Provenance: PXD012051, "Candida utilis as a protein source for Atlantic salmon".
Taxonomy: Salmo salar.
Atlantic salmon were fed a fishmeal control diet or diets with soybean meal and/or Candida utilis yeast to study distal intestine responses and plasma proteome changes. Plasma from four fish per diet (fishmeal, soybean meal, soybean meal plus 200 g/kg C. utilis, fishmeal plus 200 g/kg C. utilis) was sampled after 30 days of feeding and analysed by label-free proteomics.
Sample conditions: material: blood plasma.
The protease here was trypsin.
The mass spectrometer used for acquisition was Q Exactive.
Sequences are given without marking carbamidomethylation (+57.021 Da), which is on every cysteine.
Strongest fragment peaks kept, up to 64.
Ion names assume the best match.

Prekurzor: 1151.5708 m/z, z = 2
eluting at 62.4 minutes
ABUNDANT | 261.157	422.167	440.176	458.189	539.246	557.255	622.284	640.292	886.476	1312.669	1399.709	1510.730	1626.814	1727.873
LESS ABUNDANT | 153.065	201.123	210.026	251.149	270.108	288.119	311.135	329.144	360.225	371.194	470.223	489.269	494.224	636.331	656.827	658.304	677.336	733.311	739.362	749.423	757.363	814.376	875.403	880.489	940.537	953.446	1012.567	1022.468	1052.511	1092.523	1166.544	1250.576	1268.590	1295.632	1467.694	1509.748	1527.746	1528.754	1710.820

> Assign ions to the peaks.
{"261.157": "y_2", "360.225": "y_3", "489.269": "y_4", "636.331": "y_5", "749.423": "y_6", "886.476": "y_7", "1312.669": "y_12", "656.827": "y_12 2+", "1399.709": "y_13", "1527.746": "y_14", "1626.814": "y_15", "1727.873": "y_16", "288.119": "b_3", "1295.632": "y_12-NH3", "1509.748": "y_14-H2O", "1510.730": "y_14-NH3", "1710.820": "y_16-NH3", "270.108": "b_3-H2O", "458.189": "b_5-H2O", "557.255": "b_6-H2O", "658.304": "b_7-H2O", "757.363": "b_8-H2O", "201.123": "TV internal", "251.149": "HL internal", "329.144": "SPSG internal", "1528.754": "y_14 13C"}

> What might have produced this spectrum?
  EGTSTVTVQSPSGGQHLFEVNK: confident

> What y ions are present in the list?
y2, y3, y4, y5, y6, y7, y12, y13, y14, y15 and y16.

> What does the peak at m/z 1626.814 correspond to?
Peak at m/z 1626.814, assigned y_15: the last 15 residues (VQSPSGGQHLFEVNK), charge 1+.

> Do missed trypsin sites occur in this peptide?
No.